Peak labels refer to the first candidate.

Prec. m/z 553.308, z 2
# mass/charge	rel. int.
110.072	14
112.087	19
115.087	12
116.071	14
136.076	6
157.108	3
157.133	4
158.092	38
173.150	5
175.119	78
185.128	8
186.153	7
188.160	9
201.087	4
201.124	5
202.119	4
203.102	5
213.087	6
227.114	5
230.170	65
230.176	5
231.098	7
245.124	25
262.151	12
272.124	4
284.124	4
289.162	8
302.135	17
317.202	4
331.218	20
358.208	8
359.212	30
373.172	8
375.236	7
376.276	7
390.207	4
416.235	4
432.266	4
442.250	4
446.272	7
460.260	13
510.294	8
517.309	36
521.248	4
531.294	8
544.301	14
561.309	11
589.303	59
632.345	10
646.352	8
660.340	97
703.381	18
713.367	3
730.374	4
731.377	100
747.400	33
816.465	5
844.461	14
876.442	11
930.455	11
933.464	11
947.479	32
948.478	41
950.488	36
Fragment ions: 175.119 = y1 +R, 262.151 = y2 +S, 375.236 = y3 +L, 446.272 = y4 +A, 517.309 = y5 +A, 646.352 = y6 +E, 747.400 = y7 +T, 359.212 = b1 +(tmt)-E, 460.260 = b2 +T, 589.303 = b3 +E, 660.340 = b4 +A, 731.377 = b5 +A, 844.461 = b6 +L, 157.108 = y1-H2O, 158.092 = y1-NH3, 245.124 = y2-NH3, 358.208 = y3-NH3, 730.374 = y7-NH3, 442.250 = b2-H2O, 713.367 = b5-H2O, 331.218 = a1, 432.266 = a2, 561.309 = a3, 632.345 = a4, 703.381 = a5, 816.465 = a6, 544.301 = parent-H2O++, 157.133 = int. AL-CO, 185.128 = int. AL, 201.087 = int. EA, 201.124 = int. LS, 203.102 = int. TE-CO, 213.087 = int. TE-H2O, 231.098 = int. TE, 272.124 = int. EAA, 284.124 = int. TEA-H2O, 302.135 = int. TEA, 373.172 = int. TEAA, 112.087 = immonium R-NH3, 230.170 = intact tag
Suggested sequence: (tmt)-ETEAALSR
Probability correct: 0.99
Chemical formula: C43[13C]4H81N12[15N]O17 | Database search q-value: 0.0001 | Species: Homo sapiens | Neutral mass: 1104.601 Da

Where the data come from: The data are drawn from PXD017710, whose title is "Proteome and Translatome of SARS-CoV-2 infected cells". The origin of the sample is Homo sapiens. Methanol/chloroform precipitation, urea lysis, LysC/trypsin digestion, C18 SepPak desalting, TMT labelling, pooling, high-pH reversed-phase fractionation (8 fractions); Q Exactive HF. Recorded for this sample: run type: fraction series; material: cells; fraction: 1. The proteins had been digested by trypsin. MS2 spectra: HCD, acquired on Q Exactive HF.